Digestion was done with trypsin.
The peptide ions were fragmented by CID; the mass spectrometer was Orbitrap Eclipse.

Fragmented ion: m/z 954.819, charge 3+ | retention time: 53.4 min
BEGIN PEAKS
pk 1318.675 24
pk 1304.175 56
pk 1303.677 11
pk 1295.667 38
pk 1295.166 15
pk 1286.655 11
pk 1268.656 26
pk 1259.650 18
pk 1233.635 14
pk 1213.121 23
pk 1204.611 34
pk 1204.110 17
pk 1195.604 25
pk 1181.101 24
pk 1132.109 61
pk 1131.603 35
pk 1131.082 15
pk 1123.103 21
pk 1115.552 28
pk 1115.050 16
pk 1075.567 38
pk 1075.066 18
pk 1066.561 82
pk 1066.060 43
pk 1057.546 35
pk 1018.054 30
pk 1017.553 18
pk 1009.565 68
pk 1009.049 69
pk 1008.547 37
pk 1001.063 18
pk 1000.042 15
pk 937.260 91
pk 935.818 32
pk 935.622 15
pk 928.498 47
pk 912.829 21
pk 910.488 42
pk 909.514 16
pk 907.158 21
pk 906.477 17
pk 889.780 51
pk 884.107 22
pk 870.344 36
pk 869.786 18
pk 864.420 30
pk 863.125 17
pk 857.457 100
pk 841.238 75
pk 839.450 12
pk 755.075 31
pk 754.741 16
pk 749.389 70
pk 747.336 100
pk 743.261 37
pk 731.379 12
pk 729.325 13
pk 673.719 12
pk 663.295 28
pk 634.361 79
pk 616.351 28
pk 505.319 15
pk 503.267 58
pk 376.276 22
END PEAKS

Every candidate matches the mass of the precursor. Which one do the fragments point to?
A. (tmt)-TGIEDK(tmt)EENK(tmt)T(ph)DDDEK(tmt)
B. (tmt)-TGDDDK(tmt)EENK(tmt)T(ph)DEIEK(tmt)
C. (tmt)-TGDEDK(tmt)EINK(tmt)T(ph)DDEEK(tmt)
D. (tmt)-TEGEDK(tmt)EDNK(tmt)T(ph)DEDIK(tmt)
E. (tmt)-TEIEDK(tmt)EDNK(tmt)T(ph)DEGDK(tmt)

Answer: C, (tmt)-TGDEDK(tmt)EINK(tmt)T(ph)DDEEK(tmt). b and y ions with a match: 3 for A, 5 for B, 10 for C, 1 for D and 1 for E.

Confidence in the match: 0.99
Peak assignments: y1 (376.276); y2 (505.319); y3 (634.361); y4 (749.389); y5 (864.420); b3 (503.267); b5 (747.336); b7 (1233.635); b10^2+ (909.514); b13^2+ (1115.050); y3-H2O (616.351); y4-H2O (731.379); y11-H3PO4^2+ (1009.565); y13-H3PO4^2+ (1131.603); b5-H2O (729.325); b12-H3PO4^2+ (1008.547); b13-H3PO4^2+ (1066.060); b12-H3PO4^2+ isotope (1009.049); b13-H3PO4^2+ isotope (1066.561); b13^2+ isotope (1115.552); y13-H3PO4^2+ isotope (1132.109)